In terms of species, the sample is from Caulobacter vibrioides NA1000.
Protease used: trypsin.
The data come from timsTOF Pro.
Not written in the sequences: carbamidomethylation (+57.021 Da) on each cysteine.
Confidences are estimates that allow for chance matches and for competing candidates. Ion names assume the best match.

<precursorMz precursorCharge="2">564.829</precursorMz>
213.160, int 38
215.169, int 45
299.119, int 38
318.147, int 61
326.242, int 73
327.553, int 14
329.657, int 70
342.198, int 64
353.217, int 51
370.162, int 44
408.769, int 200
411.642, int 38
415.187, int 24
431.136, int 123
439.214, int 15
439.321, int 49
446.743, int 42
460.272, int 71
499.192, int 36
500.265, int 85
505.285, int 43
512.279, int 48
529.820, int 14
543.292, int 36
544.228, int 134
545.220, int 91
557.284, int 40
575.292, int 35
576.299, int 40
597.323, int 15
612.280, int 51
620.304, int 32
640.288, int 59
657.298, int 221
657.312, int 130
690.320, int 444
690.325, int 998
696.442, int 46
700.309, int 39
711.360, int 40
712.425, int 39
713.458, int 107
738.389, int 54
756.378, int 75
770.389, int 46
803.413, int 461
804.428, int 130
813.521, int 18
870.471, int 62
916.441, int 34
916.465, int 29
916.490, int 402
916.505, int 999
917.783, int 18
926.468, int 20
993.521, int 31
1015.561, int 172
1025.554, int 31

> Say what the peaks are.
460.272 y4
575.292 y5 +D
690.325 y6 +D
803.413 y7 +L
916.505 y8 +L
1015.561 y9 +V
213.160 b2 +LV
326.242 b3 +L
439.321 b4 +L
557.284 y5-H2O
342.198 internal LLD
431.136 internal DDAE

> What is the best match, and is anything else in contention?
LVLLDDAEIK
Assignment confidence: firm, 99%
Could also be: none close